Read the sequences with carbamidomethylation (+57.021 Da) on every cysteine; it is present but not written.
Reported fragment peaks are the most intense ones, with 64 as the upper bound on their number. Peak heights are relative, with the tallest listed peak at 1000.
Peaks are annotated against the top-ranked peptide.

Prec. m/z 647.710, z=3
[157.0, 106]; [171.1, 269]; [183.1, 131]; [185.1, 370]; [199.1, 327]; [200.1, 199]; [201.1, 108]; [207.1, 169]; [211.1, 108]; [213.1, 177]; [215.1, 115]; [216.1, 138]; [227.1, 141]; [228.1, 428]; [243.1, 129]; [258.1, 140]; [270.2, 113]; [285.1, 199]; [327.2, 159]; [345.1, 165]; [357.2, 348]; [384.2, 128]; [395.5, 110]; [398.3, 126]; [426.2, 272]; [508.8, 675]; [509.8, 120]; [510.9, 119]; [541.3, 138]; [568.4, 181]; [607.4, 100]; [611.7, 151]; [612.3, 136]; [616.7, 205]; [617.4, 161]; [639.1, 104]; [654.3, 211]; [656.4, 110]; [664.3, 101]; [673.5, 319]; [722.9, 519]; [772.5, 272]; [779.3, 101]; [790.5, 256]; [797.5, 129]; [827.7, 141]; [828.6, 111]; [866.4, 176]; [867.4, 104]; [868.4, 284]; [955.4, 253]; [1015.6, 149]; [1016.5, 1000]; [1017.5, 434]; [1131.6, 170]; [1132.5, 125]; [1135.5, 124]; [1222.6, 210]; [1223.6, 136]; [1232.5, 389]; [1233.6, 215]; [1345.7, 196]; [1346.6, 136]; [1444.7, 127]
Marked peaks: 185.1 [y1]; 426.2 [y3]; 541.3 [y4]; 654.3 [y5]; 790.5 [y6]; 1016.5 [y8]; 508.8 [y8^2]; 1131.6 [y9]; 1232.5 [y10]; 616.7 [y10^2]; 1345.7 [y11]; 673.5 [y11^2]; 1444.7 [y12]; 722.9 [y12^2]; 772.5 [y13^2]; 171.1 [b2]; 270.2 [b3]; 398.3 [b4]; 664.3 [y11-H2O^2]; 568.4 [a6]; 1017.5 [y8 M+1]; 1132.5 [y9 M+1]; 1233.6 [y10 M+1]; 1346.6 [y11 M+1]
Proposed peptides:
#1 LGVQVVITDPEK[Label:13C(6)15N(2)]LDQIR[Label:13C(6)15N(4)] (prob. 0.99)
Chemical formula: C73[13C]12H147N17[15N]6O27
Cleavages seen: 13 of 16
From protein: T-complex protein 1 subunit alpha (TCP1, P17987)
Protein positions: 248-264

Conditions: The sample comes from Homo sapiens. Acquisition was done on Orbitrap Fusion. Fragment masses are of low resolution, good to about 0.5 m/z.